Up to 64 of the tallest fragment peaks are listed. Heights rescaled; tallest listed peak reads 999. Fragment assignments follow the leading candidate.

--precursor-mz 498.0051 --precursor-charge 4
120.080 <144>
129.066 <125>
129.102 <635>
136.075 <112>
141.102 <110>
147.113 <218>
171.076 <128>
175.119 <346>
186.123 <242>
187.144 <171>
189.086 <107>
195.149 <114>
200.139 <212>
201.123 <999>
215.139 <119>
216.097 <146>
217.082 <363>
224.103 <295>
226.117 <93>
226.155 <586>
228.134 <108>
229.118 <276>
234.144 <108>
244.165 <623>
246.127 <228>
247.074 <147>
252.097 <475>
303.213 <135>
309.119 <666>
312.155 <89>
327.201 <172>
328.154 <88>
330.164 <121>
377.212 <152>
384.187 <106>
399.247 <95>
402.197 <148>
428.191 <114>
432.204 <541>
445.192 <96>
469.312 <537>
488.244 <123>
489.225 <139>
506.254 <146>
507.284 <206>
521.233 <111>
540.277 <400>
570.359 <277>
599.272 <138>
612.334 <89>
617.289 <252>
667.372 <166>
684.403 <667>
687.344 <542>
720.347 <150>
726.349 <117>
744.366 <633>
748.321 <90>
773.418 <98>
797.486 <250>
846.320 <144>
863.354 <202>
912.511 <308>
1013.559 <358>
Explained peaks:
129.102 → y_1-H2O
147.113 → y_1
186.123 → b_2
226.155 → y_2-H2O
244.165 → y_2
312.155 → int(DIT-H2O)
327.201 → int(TPK)
330.164 → int(DIT)
384.187 → b_4-H2O
399.247 → y_7(2+)
402.197 → b_4
432.204 → int(KSES)
445.192 → int(DITD)
469.312 → y_4
489.225 → b_5
507.284 → y_9(2+)
570.359 → y_5
599.272 → b_6-H2O
612.334 → y_11-H2O(2+)
617.289 → b_6
667.372 → y_6-NH3
684.403 → y_6
748.321 → b_7
797.486 → y_7
846.320 → b_8-NH3
863.354 → b_8
912.511 → y_8
1013.559 → y_9
Likeliest peptide: GKSESQMDITDINTPKPK
Assignment confidence: very high
PTMs: none
Molecular formula: C83H141N23O31S
Explained intensity: 47%
Protein match: Neprilysin (MME, P08473)
Protein's organism: Homo sapiens
Measured neutral mass: 1987.991 Da

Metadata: The analysed material came from Homo sapiens. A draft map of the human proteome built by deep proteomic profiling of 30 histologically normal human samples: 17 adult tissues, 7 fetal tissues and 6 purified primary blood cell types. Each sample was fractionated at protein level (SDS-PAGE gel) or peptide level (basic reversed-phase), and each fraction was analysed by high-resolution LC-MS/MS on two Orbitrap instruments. Recorded for this sample: clinical group: histologically normal; time: adult; material: prostate; extract: basic reversed-phase peptide fractionation; method: basic reversed-phase fractionation, LTQ Orbitrap Elite; fraction: 23. Protease used: trypsin. Fragmentation method: HCD.